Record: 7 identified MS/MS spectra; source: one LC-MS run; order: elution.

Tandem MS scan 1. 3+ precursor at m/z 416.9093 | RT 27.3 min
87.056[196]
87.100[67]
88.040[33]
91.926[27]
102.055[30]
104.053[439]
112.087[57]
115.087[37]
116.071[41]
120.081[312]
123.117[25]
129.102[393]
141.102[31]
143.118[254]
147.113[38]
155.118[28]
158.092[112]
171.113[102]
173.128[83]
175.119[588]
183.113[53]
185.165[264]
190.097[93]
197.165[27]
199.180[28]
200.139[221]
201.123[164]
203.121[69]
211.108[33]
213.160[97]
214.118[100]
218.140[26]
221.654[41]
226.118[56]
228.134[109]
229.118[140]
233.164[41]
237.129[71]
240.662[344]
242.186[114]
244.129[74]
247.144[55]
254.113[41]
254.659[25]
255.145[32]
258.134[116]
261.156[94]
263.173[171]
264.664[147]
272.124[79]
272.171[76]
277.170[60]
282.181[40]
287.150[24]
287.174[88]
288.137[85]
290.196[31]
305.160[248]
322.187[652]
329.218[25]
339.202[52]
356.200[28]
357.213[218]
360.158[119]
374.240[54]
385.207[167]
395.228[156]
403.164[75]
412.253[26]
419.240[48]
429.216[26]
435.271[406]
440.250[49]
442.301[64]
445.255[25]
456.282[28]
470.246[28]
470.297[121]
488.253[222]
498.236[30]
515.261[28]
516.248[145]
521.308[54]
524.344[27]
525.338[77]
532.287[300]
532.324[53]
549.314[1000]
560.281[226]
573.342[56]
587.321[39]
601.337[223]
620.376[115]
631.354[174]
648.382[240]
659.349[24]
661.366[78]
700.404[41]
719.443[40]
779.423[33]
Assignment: LKDIMVNIFR (98%)
PTMs: none
Theoretical neutral mass: 1247.7060 Da
Intensity explained: 57%
Protein match: Glutamate dehydrogenase (Cthe_0374, A3DCD3)
Measured neutral mass: 1247.706 Da
Assigned peaks:
87.06 → immonium N
88.04 → immonium D
104.05 → immonium M
112.09 → immonium R-NH3
120.08 → immonium F
158.09 → y1-NH3
175.12 → y1
200.14 → internal NI-CO
201.12 → internal DI-CO
214.12 → internal VN
218.14 → y3++
228.13 → internal NI
229.12 → internal DI
242.19 → b2
244.13 → internal KD
305.16 → y2-NH3
322.19 → y2
329.22 → a3
339.20 → b3-H2O
357.21 → b3
360.16 → internal DIM
435.27 → y3
442.30 → a4
470.30 → b4
488.25 → internal KDIM
532.29 → y4-NH3
549.31 → y4
573.34 → a5
601.34 → b5
631.35 → y5-NH3
648.38 → y5
700.40 → b6
779.42 → y6

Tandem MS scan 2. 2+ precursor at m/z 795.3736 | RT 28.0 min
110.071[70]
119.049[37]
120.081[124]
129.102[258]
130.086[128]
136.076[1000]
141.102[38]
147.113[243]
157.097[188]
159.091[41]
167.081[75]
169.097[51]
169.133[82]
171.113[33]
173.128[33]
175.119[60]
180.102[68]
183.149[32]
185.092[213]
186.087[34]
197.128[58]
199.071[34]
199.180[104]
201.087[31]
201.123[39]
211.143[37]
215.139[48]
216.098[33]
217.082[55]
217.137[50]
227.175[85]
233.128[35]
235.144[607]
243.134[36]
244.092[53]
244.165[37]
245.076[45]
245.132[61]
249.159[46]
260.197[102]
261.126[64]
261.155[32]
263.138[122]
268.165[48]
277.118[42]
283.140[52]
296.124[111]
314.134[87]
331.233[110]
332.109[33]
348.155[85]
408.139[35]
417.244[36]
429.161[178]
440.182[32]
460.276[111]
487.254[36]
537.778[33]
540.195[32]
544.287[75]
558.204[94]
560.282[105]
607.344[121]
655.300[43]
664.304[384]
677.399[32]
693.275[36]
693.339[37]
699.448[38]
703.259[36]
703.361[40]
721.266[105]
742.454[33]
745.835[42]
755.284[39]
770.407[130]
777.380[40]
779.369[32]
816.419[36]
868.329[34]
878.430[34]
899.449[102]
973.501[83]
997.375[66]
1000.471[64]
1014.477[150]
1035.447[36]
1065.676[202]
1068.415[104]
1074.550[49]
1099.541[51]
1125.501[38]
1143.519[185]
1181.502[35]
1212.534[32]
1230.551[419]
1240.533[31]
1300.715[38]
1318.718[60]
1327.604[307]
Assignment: VYPSEDEYFEAIK (99%)
PTMs: none
Theoretical neutral mass: 1588.7297 Da
Intensity explained: 68%
Protein match: PTS system fructose/mannose-specific IIC component (COPRO5265_1497, B5Y675)
Measured neutral mass: 1588.733 Da
Assigned peaks:
120.08 → immonium F
129.10 → y1-H2O
130.09 → y1-NH3
136.08 → immonium Y
147.11 → y1
157.10 → internal PS-CO
167.08 → internal PS-H2O
185.09 → internal PS
199.07 → internal SE-H2O
201.09 → internal EA
217.08 → internal SE
233.13 → internal YP-CO
235.14 → a2
245.08 → internal ED
245.13 → b2-H2O
260.20 → y2
261.13 → internal YP
263.14 → b2
277.12 → internal FE
296.12 → internal PSE-H2O
314.13 → internal PSE
331.23 → y3
332.11 → internal SED
348.16 → internal YPS
408.14 → internal DEY
429.16 → internal PSED
440.18 → internal EYF
460.28 → y4
558.20 → internal PSEDE
607.34 → y5
655.30 → y11-H2O++
664.30 → y11++
721.27 → internal PSEDEY
745.84 → y12++
770.41 → y6
899.45 → y7
1014.48 → y8
1125.50 → y9-H2O
1143.52 → y9
1212.53 → y10-H2O
1230.55 → y10
1327.60 → y11

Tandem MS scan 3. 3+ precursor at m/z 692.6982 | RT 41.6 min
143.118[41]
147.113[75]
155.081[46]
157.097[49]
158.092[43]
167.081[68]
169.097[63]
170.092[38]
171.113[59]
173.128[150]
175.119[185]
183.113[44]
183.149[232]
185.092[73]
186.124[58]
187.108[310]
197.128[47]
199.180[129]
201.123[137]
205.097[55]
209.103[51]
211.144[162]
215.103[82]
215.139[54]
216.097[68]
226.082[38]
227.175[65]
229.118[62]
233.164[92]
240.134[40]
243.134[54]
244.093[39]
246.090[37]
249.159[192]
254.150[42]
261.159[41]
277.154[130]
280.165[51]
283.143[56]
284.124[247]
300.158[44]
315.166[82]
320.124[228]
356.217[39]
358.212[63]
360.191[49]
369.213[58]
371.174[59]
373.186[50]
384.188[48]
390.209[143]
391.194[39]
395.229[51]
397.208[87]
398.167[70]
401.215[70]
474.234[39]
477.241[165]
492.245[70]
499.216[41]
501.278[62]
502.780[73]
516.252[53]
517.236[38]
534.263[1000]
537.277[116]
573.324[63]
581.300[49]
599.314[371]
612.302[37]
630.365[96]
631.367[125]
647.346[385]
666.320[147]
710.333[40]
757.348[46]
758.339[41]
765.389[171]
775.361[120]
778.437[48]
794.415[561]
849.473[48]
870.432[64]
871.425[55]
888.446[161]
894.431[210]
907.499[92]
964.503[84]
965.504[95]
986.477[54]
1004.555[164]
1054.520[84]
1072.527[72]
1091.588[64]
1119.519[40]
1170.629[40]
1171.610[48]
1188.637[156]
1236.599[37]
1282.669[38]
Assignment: IYTNPADLPSPIFLGSGSAR (99%)
PTMs: none
Theoretical neutral mass: 2075.0688 Da
Intensity explained: 61%
Protein match: Putative glucose-1-phosphate adenylyltransferase (COPRO5265_1136, B5Y9J8)
Measured neutral mass: 2075.073 Da
Assigned peaks:
143.12 → internal LG-CO
157.10 → internal PS-CO
158.09 → y1-NH3
167.08 → internal PS-H2O
169.10 → internal PA
171.11 → internal LG
175.12 → y1
183.15 → internal LP-CO
185.09 → internal PS
201.12 → internal DL-CO
211.14 → internal LP
216.10 → internal TN
229.12 → internal DL
233.16 → internal IF-CO
249.16 → a2
261.16 → internal IF
277.15 → b2
284.12 → internal PAD
315.17 → internal LGSG
358.21 → internal PIF
360.19 → b3-H2O
373.19 → y4-NH3
384.19 → internal TNPA
390.21 → y4
395.23 → internal LPSP
397.21 → internal PADL
398.17 → internal NPAD
474.23 → b4-H2O
477.24 → y5
492.25 → b4
502.78 → y10++
516.25 → y6-H2O
517.24 → y6-NH3
534.26 → y6
647.35 → y7
757.35 → b7-H2O
758.34 → b7-NH3
775.36 → b7
794.42 → y8
870.43 → b8-H2O
871.43 → b8-NH3
888.45 → b8
907.50 → y9
1004.56 → y10
1054.52 → b10-H2O
1072.53 → b10
1091.59 → y11
1170.63 → y12-H2O
1171.61 → y12-NH3
1188.64 → y12
1282.67 → b12

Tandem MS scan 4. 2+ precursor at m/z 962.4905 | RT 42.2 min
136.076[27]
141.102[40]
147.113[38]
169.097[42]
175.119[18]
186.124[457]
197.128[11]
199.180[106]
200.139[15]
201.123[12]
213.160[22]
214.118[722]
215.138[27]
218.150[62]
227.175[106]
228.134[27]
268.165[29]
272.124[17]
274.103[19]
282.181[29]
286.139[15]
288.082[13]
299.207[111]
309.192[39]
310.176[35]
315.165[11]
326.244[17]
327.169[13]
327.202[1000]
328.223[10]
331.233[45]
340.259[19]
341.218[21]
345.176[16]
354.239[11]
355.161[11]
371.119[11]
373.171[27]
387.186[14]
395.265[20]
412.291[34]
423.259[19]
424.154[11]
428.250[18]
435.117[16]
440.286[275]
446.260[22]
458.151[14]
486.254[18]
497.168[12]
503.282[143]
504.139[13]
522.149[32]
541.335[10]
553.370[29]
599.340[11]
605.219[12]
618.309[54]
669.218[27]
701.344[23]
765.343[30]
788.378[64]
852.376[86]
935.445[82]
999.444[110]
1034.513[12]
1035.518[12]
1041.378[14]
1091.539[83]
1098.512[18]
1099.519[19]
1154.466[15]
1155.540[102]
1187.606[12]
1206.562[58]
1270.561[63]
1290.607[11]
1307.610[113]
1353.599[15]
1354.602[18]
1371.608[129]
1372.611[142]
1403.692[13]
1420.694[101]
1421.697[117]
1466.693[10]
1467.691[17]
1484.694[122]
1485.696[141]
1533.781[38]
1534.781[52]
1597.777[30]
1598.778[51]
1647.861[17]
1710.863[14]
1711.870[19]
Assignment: NVLIITDGVFSM[Oxidation]DGDIAK (99%)
PTMs: oxidation on M12
Theoretical neutral mass: 1922.9659 Da
Intensity explained: 91%
Protein match: 8-amino-7-ketopelargonate synthase (SAMN05660923_01919, A0A1H2ZYZ6)
Measured neutral mass: 1922.966 Da
Assigned peaks:
147.11 → y1
186.12 → a2
197.13 → internal IT-H2O
199.18 → internal LI-CO
200.14 → y2-H2O
201.12 → y2-NH3
213.16 → internal VL
214.12 → b2
215.14 → internal IT
218.15 → y2
227.18 → internal LI
272.12 → internal DGV
274.10 → internal TDG
286.14 → internal GDI
288.08 → internal DGD
299.21 → a3
309.19 → b3-H2O
310.18 → b3-NH3
326.24 → internal VLI
327.20 → b3
328.22 → internal IIT
331.23 → y3
340.26 → internal LII
373.17 → internal TDGV
387.19 → internal ITDG
412.29 → a4
423.26 → b4-NH3
428.25 → y4-H2O
435.12 → internal M[Oxidation]DGD
440.29 → b4
446.26 → y4
486.25 → y5-NH3
497.17 → internal FSM[Oxidation]D
503.28 → y5
553.37 → b5
618.31 → y6
701.34 → y7-CH4SO
765.34 → y7
788.38 → y8-CH4SO
852.38 → y8
935.45 → y9-CH4SO
999.44 → y9
1034.51 → y10-CH4SO
1035.52 → y10-CH4SO isotope
1091.54 → y11-CH4SO
1098.51 → y10
1099.52 → y10 isotope
1155.54 → y11
1206.56 → y12-CH4SO
1270.56 → y12
1307.61 → y13-CH4SO
1353.60 → y13-H2O
1354.60 → y13-H2O isotope
1371.61 → y13
1372.61 → y13 isotope
1403.69 → b13-H2O
1420.69 → y14-CH4SO
1421.70 → b13
1466.69 → y14-H2O
1467.69 → y14-H2O isotope
1484.69 → y14
1485.70 → y14 isotope
1533.78 → y15-CH4SO
1534.78 → y15-CH4SO isotope
1597.78 → y15
1598.78 → y15 isotope
1710.86 → y16
1711.87 → y16 isotope

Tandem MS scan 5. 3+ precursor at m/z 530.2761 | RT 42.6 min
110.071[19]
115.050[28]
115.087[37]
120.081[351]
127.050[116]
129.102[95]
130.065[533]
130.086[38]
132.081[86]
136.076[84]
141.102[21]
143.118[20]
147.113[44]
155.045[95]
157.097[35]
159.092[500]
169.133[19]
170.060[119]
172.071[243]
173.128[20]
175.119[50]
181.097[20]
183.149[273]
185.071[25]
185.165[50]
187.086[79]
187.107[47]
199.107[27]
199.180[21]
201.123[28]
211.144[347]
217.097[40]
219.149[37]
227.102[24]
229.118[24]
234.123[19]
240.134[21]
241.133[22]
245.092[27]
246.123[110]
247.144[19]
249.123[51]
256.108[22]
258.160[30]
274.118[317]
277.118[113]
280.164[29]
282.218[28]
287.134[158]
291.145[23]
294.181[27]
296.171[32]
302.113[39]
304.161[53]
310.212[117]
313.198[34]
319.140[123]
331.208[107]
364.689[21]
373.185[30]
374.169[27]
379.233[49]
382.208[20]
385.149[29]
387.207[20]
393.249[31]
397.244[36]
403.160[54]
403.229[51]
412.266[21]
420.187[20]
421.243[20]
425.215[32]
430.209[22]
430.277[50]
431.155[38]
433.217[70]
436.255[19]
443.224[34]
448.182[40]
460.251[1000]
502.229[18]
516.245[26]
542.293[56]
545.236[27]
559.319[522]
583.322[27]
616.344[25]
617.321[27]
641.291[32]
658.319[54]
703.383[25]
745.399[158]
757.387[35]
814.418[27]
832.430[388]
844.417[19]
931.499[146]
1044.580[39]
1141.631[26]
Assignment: GNFEPLVSWVGVRE (99%)
PTMs: none
Theoretical neutral mass: 1587.8045 Da
Intensity explained: 72%
Protein match: Pyruvate synthase subunit PorA (Pyruvate oxidoreductasealpha chain) (POR) (Pyruvic-ferredoxin oxidoreductase subunit alpha) (COPRO5265_1197, B5Y9Q8)
Measured neutral mass: 1587.806 Da
Assigned peaks:
120.08 → immonium F
129.10 → internal VG-CO
155.05 → b2-NH3
157.10 → internal VG
159.09 → immonium W
172.07 → b2
183.15 → internal PL-CO
187.11 → internal VS
199.11 → internal EP-CO
211.14 → internal PL
227.10 → internal EP
246.12 → internal SW-CO
249.12 → internal FE-CO
256.11 → internal SW-H2O
274.12 → internal SW
277.12 → internal FE
280.16 → y5++
287.13 → y2-NH3
291.15 → a3
302.11 → b3-NH3
304.16 → y2
310.21 → internal PLV
313.20 → internal GVR
319.14 → b3
364.69 → y6-NH3++
373.19 → internal VSW
374.17 → internal FEP
397.24 → internal PLVS
403.23 → y3
412.27 → internal VGVR
420.19 → a4
430.21 → internal SWVG
431.16 → b4-NH3
443.22 → y4-NH3
448.18 → b4
460.25 → y4
542.29 → y5-NH3
545.24 → b5
559.32 → y5
583.32 → internal PLVSW
641.29 → b6-NH3
658.32 → b6
745.40 → y6
757.39 → b7
814.42 → y7-H2O
832.43 → y7
844.42 → b8
931.50 → y8
1044.58 → y9
1141.63 → y10

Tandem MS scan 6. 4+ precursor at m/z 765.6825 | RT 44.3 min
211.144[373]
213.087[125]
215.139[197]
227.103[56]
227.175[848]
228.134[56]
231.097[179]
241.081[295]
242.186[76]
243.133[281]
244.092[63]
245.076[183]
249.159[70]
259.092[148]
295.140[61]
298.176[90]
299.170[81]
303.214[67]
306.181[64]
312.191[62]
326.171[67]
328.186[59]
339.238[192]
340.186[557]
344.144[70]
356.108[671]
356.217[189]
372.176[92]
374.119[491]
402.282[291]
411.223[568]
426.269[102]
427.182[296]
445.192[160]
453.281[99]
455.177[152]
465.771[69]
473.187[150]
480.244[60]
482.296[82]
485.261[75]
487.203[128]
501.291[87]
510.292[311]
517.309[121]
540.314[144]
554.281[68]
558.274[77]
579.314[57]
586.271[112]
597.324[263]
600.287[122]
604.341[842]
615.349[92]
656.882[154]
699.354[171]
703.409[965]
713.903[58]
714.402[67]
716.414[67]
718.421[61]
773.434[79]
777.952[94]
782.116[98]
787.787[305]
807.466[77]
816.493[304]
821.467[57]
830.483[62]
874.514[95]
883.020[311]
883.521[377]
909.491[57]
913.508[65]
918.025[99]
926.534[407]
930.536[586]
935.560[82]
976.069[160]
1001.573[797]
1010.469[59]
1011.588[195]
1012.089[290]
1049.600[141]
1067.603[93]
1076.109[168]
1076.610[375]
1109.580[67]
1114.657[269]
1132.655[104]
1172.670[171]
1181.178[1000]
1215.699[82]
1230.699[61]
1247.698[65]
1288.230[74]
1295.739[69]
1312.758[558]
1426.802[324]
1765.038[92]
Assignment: LLEEDVPLEAVSPLKNPTIANLVSDVKR (99%)
PTMs: none
Theoretical neutral mass: 3058.6914 Da
Intensity explained: 86%
Protein match: Methyl-coenzyme M reductase II subunit beta (mrtB, P21111)
Measured neutral mass: 3058.701 Da
Assigned peaks:
211.14 → internal PL
215.14 → internal TI
227.18 → b2
228.13 → internal NL
231.10 → internal EE-CO
241.08 → internal EE-H2O
242.19 → internal LK
243.13 → internal LE
245.08 → internal ED
259.09 → internal EE
298.18 → internal SPL
299.17 → internal IAN
303.21 → y2
312.19 → internal PTI
339.24 → internal PLK
340.19 → internal PLE
344.14 → internal EDV
356.11 → internal EED-H2O
356.22 → b3
372.18 → internal LEE
374.12 → internal EED
402.28 → y3
411.22 → internal PLEA
426.27 → internal SPLK
453.28 → internal PLKN
465.77 → y8++
473.19 → internal EEDV
485.26 → b4
487.20 → internal LEED
501.29 → y9++
510.29 → internal PLEAV
517.31 → y4
597.32 → internal PLEAVS
600.29 → b5
604.34 → y5
656.88 → y12++
699.35 → b6
703.41 → y6
713.90 → y13++
714.40 → y13++ isotope
777.95 → y14++
787.79 → y22+++
816.49 → y7
874.51 → y16-NH3++
883.02 → y16++
883.52 → y16++ isotope
909.49 → b8
913.51 → y8-NH3
918.03 → y17-NH3++
926.53 → y17++
930.54 → y8
976.07 → y18++
1001.57 → y9
1011.59 → y19++
1012.09 → y19++ isotope
1067.60 → y20-NH3++
1076.11 → y20++
1076.61 → y20++ isotope
1109.58 → b10
1114.66 → y10
1132.66 → y21++
1172.67 → y22-NH3++
1181.18 → y22++
1215.70 → y11
1288.23 → y24++
1295.74 → y12-NH3
1312.76 → y12
1426.80 → y13
1765.04 → y16

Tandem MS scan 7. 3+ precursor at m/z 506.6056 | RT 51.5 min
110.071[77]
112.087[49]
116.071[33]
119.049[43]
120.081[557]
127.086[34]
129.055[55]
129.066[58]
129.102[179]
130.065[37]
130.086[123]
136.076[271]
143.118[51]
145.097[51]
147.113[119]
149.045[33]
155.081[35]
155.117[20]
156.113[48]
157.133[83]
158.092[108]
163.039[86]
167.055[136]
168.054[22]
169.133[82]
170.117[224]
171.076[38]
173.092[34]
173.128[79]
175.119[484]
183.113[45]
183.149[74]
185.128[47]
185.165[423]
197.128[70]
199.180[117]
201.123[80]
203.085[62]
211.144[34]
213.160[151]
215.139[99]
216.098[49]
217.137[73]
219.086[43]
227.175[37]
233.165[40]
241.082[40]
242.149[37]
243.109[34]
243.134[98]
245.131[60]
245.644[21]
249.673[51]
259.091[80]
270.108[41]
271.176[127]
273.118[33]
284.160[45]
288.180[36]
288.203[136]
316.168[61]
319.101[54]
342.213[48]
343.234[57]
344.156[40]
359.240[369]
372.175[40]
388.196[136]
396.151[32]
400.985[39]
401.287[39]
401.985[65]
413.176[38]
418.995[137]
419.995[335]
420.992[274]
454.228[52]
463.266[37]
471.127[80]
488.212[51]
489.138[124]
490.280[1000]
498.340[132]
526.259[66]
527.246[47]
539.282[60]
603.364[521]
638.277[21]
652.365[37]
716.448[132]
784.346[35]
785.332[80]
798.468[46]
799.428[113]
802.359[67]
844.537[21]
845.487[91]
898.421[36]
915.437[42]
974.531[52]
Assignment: AGNTSLEELIMALR (99%)
PTMs: none
Theoretical neutral mass: 1516.7919 Da
Intensity explained: 37%
Protein match: Homocitrate synthase AksA (aksA, O27667)
Measured neutral mass: 1516.795 Da
Assigned peaks:
112.09 → immonium R-NH3
129.07 → b2
158.09 → y1-NH3
175.12 → y1
243.11 → b3
245.64 → y4++
271.18 → y2-NH3
273.12 → internal GNT
288.20 → y2
316.17 → internal IMA
342.21 → y3-NH3
344.16 → b4
359.24 → y3
372.18 → internal LEE
413.18 → b5-H2O
490.28 → y4
526.26 → b6-H2O
527.25 → b6-NH3
603.36 → y5
716.45 → y6
784.35 → b8-H2O
785.33 → b8-NH3
802.36 → b8
845.49 → y7
898.42 → b9-NH3
915.44 → b9
974.53 → y8

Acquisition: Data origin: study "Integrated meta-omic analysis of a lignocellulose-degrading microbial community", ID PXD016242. Experimental condition: organism: SEM1b microbial consortium (Ruminiclostridium thermocellum, Coprothermobacter proteolyticus, Methanothermobacter thermautotrophicus and others); material: cells from culture; medium: spruce cellulose medium; time: 13 h. The proteins were cleaved with trypsin. The mass spectrometer used was Q Exactive, with HCD as the fragmentation method.